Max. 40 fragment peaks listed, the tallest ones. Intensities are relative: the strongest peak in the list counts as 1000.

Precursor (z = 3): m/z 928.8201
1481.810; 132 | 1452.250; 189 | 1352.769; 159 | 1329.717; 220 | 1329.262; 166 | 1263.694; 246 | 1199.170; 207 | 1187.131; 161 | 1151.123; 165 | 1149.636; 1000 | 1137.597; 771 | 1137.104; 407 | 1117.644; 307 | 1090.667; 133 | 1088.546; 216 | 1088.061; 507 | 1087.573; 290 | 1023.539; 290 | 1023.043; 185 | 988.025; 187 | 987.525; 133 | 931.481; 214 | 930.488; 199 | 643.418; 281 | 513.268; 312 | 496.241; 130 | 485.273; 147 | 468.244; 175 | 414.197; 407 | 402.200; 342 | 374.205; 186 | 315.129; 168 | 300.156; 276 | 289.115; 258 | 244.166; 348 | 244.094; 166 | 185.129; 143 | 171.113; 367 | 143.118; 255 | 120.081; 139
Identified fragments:
mz,ion
120.081,imm F
143.118,a2
171.113,b2
244.166,y2
300.156,b3
315.129,AEN internal
414.197,b4
485.273,a5
496.241,b5-NH3
513.268,b5
643.418,y6
Assignment: VAENVVEALSEYEFDSFLVGTKLPK [moderate]; or VAENVVDALSEYEFDSFLIGTKLPK [very low]
More than one sequence is compatible with the scan.
Neutral mass: 2783.438 Da

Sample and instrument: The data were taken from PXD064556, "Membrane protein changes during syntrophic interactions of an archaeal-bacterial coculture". Species listed for the study: Nitratidesulfovibrio vulgaris str. Hildenborough and Methanococcus maripaludis S2. The sample: treatment: monoculture; material: whole cells; medium: CCMA medium, anaerobic, 37 °C; time: stationary phase. Proteins were proteolysed with trypsin. The peptide ions were fragmented by HCD; the mass spectrometer was Orbitrap Exploris 480.